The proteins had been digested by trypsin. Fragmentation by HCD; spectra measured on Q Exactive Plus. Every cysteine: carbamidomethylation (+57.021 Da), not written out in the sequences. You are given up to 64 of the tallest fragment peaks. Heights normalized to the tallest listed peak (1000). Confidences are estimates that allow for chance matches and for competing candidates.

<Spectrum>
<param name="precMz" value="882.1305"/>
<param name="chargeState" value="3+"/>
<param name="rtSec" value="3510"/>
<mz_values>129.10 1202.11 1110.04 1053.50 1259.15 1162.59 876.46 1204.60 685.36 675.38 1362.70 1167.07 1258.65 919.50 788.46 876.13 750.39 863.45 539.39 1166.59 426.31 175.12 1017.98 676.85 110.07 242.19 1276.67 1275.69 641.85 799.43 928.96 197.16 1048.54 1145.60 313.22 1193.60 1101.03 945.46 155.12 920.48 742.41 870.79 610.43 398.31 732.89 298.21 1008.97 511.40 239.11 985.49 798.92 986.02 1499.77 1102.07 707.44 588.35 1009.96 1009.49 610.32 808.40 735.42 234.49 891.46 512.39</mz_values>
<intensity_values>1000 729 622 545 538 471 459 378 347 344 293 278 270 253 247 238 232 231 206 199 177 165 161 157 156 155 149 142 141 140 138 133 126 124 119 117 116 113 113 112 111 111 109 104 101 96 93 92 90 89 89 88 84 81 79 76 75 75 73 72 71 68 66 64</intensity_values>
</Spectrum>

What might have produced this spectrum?
KLAILAEQYDHSINEMLSTQALR (confidence 99%)

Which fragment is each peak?
Imm-H	110.07
y1	175.12
b2	242.19
internal-LAI	298.21
b3	313.22
a4	398.31
b4	426.31
a5	511.40
b5	539.39
y5	588.35
b6	610.43
b11++	641.85
y6	675.38
b12-NH3++	676.85
b12++	685.36
b13-H2O++	732.89
y13++	750.39
y7	788.46
b14++	798.92
b15++	863.45
prec-H2O+++	876.13
prec-NH3+++	876.46
y8	919.50
b16++	928.96
b17++	985.49
y17-H2O++	1008.97
y17++	1017.98
y9	1048.54
y18++	1053.50
y19-H2O++	1101.03
y19++	1110.04
y10	1162.59
y20++	1166.59
y21-NH3++	1193.60
y21++	1202.11
y22++	1258.65
y22++ isotope	1259.15
y11	1275.69
y12	1362.70
y13	1499.77

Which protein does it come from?
Serine/threonine-protein kinase TAO1 (TAOK1, Q7L7X3), residues 767 to 789.